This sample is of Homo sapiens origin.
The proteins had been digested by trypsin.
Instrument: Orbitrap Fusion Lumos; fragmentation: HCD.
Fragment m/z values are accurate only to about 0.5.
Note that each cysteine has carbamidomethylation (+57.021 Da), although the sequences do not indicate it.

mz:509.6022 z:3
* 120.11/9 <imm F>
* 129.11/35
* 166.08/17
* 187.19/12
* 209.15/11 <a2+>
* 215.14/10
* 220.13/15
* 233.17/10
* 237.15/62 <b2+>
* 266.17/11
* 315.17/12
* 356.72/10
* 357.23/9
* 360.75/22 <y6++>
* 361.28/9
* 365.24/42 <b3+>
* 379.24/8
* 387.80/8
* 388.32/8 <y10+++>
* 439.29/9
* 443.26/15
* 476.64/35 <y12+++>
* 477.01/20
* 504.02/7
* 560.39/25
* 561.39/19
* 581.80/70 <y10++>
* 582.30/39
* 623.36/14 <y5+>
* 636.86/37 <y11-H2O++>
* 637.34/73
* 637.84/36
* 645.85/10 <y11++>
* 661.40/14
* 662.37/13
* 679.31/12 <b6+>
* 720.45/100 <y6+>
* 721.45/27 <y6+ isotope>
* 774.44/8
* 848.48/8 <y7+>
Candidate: VHQPGCKPLSTFR
Match probability: 0.90
Elemental formula: C67H107N21O18S
Theoretical neutral mass: 1525.7824 Da
Mass error: +1.6 ppm
Bonds covered: 6 of 12
Protein's organism: Homo sapiens
Observed mass: 1525.785 Da
Residues the ladder does not order: P4-C6, L9-R13